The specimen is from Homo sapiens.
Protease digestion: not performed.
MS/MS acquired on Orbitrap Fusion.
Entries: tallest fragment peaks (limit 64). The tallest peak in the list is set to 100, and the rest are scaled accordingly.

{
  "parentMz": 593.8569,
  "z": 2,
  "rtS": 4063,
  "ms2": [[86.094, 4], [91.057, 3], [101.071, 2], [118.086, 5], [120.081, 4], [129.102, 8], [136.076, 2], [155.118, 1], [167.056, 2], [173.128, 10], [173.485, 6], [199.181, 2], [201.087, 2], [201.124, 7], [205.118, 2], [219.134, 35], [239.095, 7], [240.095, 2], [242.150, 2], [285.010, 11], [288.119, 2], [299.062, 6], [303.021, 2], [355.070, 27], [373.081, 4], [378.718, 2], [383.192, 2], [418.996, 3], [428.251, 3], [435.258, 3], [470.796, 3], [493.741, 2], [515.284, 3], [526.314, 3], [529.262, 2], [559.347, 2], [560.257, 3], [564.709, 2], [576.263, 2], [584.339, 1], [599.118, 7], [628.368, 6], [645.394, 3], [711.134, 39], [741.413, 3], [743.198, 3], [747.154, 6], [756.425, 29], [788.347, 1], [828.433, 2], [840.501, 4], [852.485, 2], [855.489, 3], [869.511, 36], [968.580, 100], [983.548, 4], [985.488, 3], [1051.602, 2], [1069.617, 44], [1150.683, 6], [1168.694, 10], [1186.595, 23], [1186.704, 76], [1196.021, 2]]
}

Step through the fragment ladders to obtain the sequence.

Precursor: m/z 593.8569; charge: 2+; neutral mass: 1185.699 Da.

From the C-terminus, the y series, with water plus one proton (19.018) as its origin:
y1 118.086: +99.068 = V
y2 219.134: +101.048 = T
y 559.347: +340.213 = a gap, left open
What remains between the final y ion and the whole peptide (MH+)? 627.36 = a gap, left open

b ladder, starting at 1.007 for a proton, read from the N-terminus:
b 428.251: +427.244 = a gap, left open
b 515.284: +87.033 = S
b 628.368: +113.084 = L/I
b 756.425: +128.057 = Q
b 869.511: +113.086 = L/I
b 968.580: +99.069 = V
b 1069.617: +101.037 = T
MH+ - H2O - last b ion: 99.08 = V

These steps get as far as (427.244 Da)SLQLVTV, leaving the gaps open. L stands for leucine or isoleucine, which have the same mass.

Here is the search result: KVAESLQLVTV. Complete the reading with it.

KVAE accounts for the 427.244 gap (calc. 427.243).
Whole peptide: calculated 1185.697 Da, measured 1185.699.

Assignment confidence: 0.99
Fragment matches: y1 (118.086); y2 (219.134); y5 (559.347); b4 (428.251); b5 (515.284); b6 (628.368); b7 (756.425); b7++ (378.718); b8 (869.511); b8++ (435.258); b9 (968.580); b10 (1069.617); y2-H2O (201.124); b8-NH3 (852.485); b10-H2O++ (526.314); prec (1186.704); int AE (201.087); int LQ (242.150); int AES (288.119); immonium Q (101.071)